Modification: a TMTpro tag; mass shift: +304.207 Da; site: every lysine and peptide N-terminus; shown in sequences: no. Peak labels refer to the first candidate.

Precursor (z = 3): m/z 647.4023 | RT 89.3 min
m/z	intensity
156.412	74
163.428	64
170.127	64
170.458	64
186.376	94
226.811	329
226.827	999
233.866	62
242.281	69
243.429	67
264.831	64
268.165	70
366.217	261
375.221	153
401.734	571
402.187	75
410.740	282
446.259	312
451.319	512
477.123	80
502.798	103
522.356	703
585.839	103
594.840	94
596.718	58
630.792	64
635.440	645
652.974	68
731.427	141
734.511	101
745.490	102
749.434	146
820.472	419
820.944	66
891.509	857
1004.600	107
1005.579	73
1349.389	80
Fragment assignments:
| m/z | ion |
|---|---|
| 451.319 | y(1) +K |
| 522.356 | y(2) +A |
| 635.440 | y(3) +L |
| 734.511 | y(4) +V |
| 749.434 | b(4) |
| 820.472 | b(5) +A |
| 891.509 | b(6) +A |
| 1004.600 | b(7) +I |
| 731.427 | b(4)-H2O |
Matches:
* TTLT[Formyl]AAITTVLAK (speculative, 30%)
* TT[Formyl]LTAAITTVLAK (speculative, 30%)
* T[Formyl]TLTAAITTVLAK (speculative, 30%)
Too few site-determining ions to place the modification firmly.

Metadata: Proteolysis was carried out with trypsin. MS used: Orbitrap Fusion Lumos.